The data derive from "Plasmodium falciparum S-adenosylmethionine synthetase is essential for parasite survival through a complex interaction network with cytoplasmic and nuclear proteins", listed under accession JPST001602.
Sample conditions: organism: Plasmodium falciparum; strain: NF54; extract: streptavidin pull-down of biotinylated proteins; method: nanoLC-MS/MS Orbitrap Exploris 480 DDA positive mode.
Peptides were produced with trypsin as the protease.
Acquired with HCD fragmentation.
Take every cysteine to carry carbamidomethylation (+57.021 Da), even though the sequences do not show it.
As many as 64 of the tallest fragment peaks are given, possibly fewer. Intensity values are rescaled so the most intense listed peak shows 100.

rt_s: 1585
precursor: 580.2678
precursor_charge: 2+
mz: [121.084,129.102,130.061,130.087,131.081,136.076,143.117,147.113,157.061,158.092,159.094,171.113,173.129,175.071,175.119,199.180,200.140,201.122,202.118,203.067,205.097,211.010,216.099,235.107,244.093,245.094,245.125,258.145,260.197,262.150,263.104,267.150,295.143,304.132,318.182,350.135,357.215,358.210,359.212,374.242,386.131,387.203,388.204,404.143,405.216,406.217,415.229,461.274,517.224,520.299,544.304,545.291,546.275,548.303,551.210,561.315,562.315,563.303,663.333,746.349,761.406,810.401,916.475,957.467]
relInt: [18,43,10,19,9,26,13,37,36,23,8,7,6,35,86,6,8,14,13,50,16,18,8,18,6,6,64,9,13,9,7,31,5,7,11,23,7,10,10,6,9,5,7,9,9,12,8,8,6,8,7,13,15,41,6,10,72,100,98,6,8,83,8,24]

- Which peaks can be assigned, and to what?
  129.10: y1-H2O; 130.09: y1-NH3; 147.11: y1; 175.07: a2; 203.07: b2; 260.20: y2; 350.14: b3; 357.22: y3-NH3; 374.24: y3; 404.14: int DSSN; 461.27: y4; 548.30: y5; 663.33: y6; 810.40: y7; 957.47: y8

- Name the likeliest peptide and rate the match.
  #1 SDFFDSSNIK (confidence 99%)

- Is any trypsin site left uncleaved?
  No, none.

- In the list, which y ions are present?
  y1, y2, y3, y4, y5, y6, y7 and y8.

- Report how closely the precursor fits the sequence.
  The calculated value is m/z 580.2669, and the resulting error is +1.5 ppm.

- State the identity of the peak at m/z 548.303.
  At m/z 548.303 the ion is y5, which denotes the last 5 residues (SSNIK), charge 1+.